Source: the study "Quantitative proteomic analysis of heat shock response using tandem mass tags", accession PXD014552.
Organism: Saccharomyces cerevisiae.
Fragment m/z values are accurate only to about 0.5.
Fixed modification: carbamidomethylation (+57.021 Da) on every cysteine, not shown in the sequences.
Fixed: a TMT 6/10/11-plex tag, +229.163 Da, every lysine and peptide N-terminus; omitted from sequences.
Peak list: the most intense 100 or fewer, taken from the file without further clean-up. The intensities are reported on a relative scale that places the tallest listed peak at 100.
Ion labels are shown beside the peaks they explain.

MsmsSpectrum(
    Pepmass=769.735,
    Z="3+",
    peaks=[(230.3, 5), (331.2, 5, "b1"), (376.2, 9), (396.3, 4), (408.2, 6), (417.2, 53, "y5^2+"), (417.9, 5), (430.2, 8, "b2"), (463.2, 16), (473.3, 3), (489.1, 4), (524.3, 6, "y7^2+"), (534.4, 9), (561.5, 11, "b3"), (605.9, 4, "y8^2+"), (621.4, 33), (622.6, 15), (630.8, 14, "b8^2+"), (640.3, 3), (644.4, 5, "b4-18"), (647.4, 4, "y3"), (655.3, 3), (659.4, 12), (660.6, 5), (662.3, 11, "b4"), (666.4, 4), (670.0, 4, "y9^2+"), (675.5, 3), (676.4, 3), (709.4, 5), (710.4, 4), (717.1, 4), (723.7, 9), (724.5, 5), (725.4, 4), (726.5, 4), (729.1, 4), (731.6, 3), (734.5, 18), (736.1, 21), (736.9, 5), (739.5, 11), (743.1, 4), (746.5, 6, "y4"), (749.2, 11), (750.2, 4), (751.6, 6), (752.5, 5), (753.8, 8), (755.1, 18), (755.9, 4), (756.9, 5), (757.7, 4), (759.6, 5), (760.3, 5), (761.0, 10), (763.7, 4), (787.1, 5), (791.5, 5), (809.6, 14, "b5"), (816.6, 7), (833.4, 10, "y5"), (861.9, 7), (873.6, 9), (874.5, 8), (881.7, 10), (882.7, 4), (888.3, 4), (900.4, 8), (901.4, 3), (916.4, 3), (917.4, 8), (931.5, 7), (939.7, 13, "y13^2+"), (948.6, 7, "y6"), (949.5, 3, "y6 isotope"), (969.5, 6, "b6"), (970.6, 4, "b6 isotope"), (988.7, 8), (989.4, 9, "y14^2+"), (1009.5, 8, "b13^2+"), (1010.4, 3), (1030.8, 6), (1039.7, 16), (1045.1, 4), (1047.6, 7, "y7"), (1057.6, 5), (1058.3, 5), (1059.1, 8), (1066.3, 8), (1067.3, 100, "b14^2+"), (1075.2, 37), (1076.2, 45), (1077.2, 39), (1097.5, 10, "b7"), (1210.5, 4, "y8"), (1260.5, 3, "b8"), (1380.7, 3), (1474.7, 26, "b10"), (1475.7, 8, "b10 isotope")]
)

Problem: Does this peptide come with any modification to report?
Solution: No, none to report.

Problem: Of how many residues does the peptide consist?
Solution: Length: 15 residues.

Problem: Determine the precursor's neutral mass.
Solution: 2306.183 Da, found by subtracting 1.00728 from the m/z and multiplying the difference by 3.

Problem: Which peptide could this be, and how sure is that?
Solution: TVMTFCQYVDSVKDR (firm)

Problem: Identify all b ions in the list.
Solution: b1, b2, b3, b4, b5, b6, b7, b8, b10, b13 and b14.

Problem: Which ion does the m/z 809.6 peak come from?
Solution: mz=809.6; ion=b5; description=the first 5 residues (TVMTF), charge 1+

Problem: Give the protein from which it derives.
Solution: Peptidyl-prolyl cis-trans isomerase CYP8 (CPR8, P53728), residues 81 to 95.